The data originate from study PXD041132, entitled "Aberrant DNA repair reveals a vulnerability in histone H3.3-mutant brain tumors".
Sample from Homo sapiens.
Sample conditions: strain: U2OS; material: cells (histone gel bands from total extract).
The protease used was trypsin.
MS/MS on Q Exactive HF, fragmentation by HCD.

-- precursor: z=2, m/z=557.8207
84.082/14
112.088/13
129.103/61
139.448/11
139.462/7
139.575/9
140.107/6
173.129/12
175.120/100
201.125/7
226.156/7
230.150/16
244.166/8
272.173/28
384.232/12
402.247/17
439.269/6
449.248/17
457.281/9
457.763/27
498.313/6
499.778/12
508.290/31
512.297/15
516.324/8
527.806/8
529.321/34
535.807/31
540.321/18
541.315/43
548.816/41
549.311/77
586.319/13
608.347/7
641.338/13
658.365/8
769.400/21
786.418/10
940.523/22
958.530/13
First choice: VTKQEPTRR, almost certain
Molecular formula: C46H83N17O15; Calculated monoisotopic mass: 1113.6255 Da; Precursor error: +1.2 ppm; Share of listed intensity explained: 63%; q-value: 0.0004; Protein match: High mobility group nucleosome-binding domain-containing protein 3 (HMGN3, Q15651); Residues: 18-26; Organism: Homo sapiens; Precursor neutral mass: 1113.627 Da; Order not fixed by the main ion series: P6-R8
Peak assignments: 84.082 (immonium K-NH3); 112.088 (immonium R-NH3); 173.129 (a2); 175.120 (y1); 201.125 (b2); 230.150 (int TK); 439.269 (b4-H2O); 449.248 (y7-NH3^2); 457.281 (b4); 457.763 (y7^2); 499.778 (y8-NH3^2); 508.290 (y8^2); 512.297 (y4-NH3); 529.321 (y4); 548.816 (precursor-H2O^2); 549.311 (precursor-NH3^2); 586.319 (b5); 641.338 (y5-NH3); 658.365 (y5); 769.400 (y6-NH3); 786.418 (y6); 940.523 (b8)